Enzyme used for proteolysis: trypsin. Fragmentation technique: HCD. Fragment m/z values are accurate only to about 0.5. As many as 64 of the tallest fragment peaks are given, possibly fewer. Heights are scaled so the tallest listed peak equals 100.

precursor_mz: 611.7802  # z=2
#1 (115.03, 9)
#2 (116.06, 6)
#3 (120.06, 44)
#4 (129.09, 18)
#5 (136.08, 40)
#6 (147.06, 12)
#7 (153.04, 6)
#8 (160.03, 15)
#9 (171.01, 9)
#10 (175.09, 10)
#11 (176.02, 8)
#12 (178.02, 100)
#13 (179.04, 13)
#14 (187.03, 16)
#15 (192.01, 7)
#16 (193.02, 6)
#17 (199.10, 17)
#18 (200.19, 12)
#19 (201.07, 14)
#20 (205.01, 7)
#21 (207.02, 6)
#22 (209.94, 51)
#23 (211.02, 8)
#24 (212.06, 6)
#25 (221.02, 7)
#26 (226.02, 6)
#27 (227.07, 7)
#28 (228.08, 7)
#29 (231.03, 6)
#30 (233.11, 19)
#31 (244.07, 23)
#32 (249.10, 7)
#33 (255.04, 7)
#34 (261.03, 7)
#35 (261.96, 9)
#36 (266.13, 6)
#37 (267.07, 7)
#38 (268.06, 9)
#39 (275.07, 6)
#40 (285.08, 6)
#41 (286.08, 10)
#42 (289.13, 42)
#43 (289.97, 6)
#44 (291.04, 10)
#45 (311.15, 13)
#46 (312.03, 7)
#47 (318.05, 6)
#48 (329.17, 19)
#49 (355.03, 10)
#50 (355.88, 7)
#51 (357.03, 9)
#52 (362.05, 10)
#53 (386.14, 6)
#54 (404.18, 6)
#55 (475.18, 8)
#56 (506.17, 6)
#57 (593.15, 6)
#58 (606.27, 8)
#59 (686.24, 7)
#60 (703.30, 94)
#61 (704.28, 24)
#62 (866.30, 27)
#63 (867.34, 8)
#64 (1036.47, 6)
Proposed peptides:
#1 ADGLYPMADNR (0.99)
Modified residues: none; Calculated mass: 1221.5448 Da; Intensity explained: 39%; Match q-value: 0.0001; Neutral mass: 1221.546 Da; Order not shown by the fragments: A1-D2
Fragment annotation: 175.09 is y1, 289.13 is y2, 404.18 is y3, 475.18 is y4, 606.27 is y5, 703.30 is y6, 866.30 is y7, 1036.47 is y9, 187.03 is b2, 244.07 is b3, 357.03 is b4, 386.14 is y3-H2O, 686.24 is y6-NH3, 226.02 is b3-H2O, 227.07 is b3-NH3, 329.17 is a4, 136.08 is Y immonium, 704.28 is y6 M+1, 867.34 is y7 M+1